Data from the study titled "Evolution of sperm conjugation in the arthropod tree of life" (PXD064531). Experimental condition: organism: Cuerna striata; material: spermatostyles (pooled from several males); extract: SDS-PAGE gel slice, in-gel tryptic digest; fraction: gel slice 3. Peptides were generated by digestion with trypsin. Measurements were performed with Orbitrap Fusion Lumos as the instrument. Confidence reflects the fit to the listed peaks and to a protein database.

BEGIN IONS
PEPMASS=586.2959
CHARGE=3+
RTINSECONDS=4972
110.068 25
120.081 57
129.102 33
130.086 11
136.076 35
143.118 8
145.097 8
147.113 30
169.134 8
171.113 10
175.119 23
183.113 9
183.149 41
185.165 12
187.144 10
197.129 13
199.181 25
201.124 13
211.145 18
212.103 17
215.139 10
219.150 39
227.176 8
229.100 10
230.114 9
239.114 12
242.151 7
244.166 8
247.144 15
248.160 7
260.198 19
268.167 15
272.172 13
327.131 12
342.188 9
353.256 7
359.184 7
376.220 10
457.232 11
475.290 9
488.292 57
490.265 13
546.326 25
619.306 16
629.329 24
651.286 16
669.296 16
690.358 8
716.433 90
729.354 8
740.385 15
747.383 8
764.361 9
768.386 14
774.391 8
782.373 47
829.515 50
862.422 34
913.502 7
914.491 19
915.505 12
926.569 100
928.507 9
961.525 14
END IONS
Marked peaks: 147.11 is y1 | 260.20 is y2 | 488.29 is y4 | 747.38 is y6 | 862.42 is y7 | 669.30 is b5 | 782.37 is b6 | 129.10 is y1-H2O | 130.09 is y1-NH3 | 651.29 is b5-H2O | 764.36 is b6-H2O | 342.19 is int. PML | 136.08 is imm Y
Suggested sequence: KM[Oxidation]YETLIDC[Carbamidomethyl]VPMLK
Assignment confidence: 99%
Could also be: none
Calculated monoisotopic mass: 1755.8609 Da | Explained intensity: 26% | Bond coverage: 7 of 13 | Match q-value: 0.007 | Protein: cAMP-dependent protein kinase type II regulatory subunit (g.43130, A0A1B6ENV6) | Protein positions: 237-250 | Neutral mass: 1755.866 Da | Order taken from the database: K1-T5, C9-V10, P11-M12
Likely also present: VFPLGIAVQTK, 2+, precursor 586.86. Ions: 247.14 is b2 | 248.16 is y2 | 376.22 is y3 | 475.29 is y4 | 546.33 is y5 | 716.43 is y7 | 829.52 is y8 | 926.57 is y9